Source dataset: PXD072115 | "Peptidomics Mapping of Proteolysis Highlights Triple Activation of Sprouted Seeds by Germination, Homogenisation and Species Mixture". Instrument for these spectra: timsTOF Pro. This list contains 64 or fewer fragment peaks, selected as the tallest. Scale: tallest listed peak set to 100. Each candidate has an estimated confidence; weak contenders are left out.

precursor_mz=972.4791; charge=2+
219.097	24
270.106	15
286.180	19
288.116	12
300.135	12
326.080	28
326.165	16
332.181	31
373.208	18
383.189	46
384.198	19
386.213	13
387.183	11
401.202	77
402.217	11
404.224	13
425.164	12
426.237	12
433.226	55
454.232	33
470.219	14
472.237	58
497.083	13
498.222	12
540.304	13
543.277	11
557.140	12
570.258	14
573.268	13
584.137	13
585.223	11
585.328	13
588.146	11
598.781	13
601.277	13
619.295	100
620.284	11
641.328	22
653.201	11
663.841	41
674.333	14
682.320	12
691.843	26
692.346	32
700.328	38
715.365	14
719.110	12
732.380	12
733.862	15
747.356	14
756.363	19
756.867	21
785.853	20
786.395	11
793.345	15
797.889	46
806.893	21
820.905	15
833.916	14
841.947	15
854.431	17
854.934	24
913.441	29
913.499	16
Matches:
* GVTQEGQGGVLDAIGETIAE | 90%
PTMs: none
Error: -2.4 ppm
Explained intensity: 29%
Bonds covered: 7 of 19
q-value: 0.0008
Neutral mass: 1942.944 Da
Termini: one end was not made by the enzyme
Order not fixed by the main ion series: G1-Q7, G8-V10, L11-A13, G15-E16, A19-E20
Annotated peaks:
- y6, 619.295
- int. IGET, 401.202
- y4, 433.226
- b7, 700.328
- y3, 332.181
- b10, 913.441
- y2, 219.097
- y6-H2O, 601.277
- b7-H2O, 682.320
- b5-NH3, 498.222
- y7, 732.380